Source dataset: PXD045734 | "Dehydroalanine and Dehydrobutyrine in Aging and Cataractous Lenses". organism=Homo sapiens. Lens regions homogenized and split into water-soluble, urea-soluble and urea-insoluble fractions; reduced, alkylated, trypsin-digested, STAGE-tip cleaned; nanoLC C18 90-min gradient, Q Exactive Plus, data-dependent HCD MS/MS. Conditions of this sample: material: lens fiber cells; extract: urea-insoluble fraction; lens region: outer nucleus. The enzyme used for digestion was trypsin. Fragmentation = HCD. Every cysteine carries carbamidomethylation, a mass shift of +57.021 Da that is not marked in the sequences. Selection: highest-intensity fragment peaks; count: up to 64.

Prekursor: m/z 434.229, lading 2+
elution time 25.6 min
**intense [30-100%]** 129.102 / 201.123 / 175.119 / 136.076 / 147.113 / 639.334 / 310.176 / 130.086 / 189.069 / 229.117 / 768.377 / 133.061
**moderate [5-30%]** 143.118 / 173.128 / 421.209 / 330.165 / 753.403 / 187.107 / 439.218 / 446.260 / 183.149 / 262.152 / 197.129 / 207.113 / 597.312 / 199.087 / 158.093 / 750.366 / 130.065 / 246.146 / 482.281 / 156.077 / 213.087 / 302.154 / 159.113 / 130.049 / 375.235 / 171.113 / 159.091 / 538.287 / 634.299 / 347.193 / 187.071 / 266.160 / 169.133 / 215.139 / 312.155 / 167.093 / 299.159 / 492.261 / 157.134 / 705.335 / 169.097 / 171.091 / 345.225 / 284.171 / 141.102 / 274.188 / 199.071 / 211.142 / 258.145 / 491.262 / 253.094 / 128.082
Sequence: VETVEYK [99%]
Mods: none
Chemical formula: C39H62N8O14
Backbone bonds with an ion: 6 of 6
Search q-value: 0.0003
Specificity: one end was not made by the enzyme
Residues the ladder does not order: none
Ion assignments: 129.102 (y1-H2O) | 201.123 (a2) | 136.076 (Imm-Y) | 147.113 (y1) | 639.334 (y5) | 310.176 (y2) | 130.086 (y1-NH3) | 229.117 (b2) | 768.377 (y6) | 421.209 (y3-H2O) | 330.165 (b3) | 439.218 (y3) | 750.366 (y6-H2O) | 538.287 (y4) | 312.155 (b3-H2O)